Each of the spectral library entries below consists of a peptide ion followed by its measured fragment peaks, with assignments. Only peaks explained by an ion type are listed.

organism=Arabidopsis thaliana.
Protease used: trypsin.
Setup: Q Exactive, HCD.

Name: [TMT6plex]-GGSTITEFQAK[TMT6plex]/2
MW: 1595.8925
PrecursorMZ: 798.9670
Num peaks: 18
120.083 7 imm(F)
230.174 100 intact tag
287.194 11 b(1)
344.220 6 b(2)
376.284 36 y(1)
431.255 8 b(3)
447.319 21 y(2)
504.302 9 a(4)
532.298 18 b(4)
575.382 12 y(3)
645.387 13 b(5)
722.456 12 y(4)
746.437 13 b(6)
790.457 17 parent-NH3++
875.480 21 b(7)
876.482 21 b(7) iso1
952.554 10 y(6)
1022.548 10 b(8)
Conf.: 99%